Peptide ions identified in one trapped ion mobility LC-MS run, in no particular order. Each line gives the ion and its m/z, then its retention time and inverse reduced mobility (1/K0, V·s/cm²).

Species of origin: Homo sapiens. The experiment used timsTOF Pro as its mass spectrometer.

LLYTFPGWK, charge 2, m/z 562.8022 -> 1/K0 0.882, RT 73.6 min
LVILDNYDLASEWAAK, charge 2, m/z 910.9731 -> 1/K0 1.142, RT 86.2 min
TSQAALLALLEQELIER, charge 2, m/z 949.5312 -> 1/K0 1.171, RT 104.5 min
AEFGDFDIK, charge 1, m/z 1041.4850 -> 1/K0 1.326, RT 77.6 min
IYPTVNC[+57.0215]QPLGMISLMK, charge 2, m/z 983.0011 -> 1/K0 1.177, RT 86.2 min
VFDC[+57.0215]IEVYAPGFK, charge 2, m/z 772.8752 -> 1/K0 1.027, RT 75.5 min
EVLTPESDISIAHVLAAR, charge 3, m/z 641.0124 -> 1/K0 0.893, RT 73.5 min
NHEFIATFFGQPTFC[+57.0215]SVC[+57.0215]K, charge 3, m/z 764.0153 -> 1/K0 0.902, RT 77.5 min
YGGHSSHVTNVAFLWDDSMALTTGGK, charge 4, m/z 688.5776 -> 1/K0 0.977, RT 72.8 min
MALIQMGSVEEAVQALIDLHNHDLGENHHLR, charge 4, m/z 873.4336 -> 1/K0 1.005, RT 97.8 min
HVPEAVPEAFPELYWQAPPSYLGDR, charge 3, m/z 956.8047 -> 1/K0 0.995, RT 88.2 min
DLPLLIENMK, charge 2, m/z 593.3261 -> 1/K0 0.932, RT 79.4 min
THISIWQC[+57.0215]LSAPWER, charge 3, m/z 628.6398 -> 1/K0 0.852, RT 78.5 min
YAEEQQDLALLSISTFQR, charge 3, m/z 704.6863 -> 1/K0 0.967, RT 83.7 min
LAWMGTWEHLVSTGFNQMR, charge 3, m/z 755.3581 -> 1/K0 0.902, RT 95.0 min
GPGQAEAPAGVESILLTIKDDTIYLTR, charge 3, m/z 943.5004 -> 1/K0 1.052, RT 105.3 min
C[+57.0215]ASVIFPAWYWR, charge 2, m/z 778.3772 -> 1/K0 1.019, RT 89.0 min
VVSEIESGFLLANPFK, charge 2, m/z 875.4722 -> 1/K0 1.097, RT 91.7 min
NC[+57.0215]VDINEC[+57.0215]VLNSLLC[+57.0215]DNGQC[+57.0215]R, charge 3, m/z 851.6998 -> 1/K0 1.025, RT 82.5 min
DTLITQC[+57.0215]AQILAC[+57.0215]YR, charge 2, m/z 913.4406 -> 1/K0 1.117, RT 75.9 min
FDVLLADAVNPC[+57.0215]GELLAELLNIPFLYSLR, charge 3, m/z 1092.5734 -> 1/K0 1.119, RT 114.8 min
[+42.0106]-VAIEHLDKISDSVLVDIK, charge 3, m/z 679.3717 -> 1/K0 0.875, RT 77.2 min
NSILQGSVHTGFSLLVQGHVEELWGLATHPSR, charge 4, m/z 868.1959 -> 1/K0 1.072, RT 94.2 min
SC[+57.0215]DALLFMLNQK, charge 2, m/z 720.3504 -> 1/K0 1.025, RT 78.2 min